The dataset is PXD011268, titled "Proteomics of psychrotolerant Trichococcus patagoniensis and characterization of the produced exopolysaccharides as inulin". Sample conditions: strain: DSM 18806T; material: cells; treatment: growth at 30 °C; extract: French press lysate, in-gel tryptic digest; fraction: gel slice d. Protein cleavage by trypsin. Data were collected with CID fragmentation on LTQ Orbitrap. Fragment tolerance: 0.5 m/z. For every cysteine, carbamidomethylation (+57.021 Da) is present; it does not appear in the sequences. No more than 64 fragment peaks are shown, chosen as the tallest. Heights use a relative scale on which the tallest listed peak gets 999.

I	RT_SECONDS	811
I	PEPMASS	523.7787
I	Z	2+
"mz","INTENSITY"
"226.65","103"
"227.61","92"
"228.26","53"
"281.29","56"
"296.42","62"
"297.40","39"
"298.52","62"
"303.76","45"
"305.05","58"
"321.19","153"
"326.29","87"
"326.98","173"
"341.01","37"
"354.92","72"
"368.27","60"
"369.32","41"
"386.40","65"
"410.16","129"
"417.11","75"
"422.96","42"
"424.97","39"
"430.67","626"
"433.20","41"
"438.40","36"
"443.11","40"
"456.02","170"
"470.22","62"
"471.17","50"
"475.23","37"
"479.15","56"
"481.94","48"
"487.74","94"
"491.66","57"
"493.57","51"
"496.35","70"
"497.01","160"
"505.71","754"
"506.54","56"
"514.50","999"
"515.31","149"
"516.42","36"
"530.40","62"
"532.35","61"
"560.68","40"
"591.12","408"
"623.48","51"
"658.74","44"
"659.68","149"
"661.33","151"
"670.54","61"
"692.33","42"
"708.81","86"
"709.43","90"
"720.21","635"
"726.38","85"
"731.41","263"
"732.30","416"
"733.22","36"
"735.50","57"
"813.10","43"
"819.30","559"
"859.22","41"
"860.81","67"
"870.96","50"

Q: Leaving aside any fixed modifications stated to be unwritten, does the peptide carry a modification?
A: None to report.

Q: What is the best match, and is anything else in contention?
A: GGIVEGNVSSK, 0.98

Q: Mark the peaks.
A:
321.19	y3+ +SSK
591.12	y6+ +GNV
720.21	y7+ +E
819.30	y8+ +V
410.16	y8++
326.98	b4+
456.02	b5+ +E
726.38	b8+ +GNV
514.50	precursor-H2O++

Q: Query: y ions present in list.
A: y3, y6, y7 and y8.

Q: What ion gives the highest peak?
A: The signal at m/z 514.50 corresponds to precursor-H2O++, namely the whole peptide after loss of water.

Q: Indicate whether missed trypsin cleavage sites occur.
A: None present.

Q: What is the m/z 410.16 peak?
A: The peak at m/z 410.16 belongs to y8++, i.e. the last 8 residues (VEGNVSSK), charge 2+.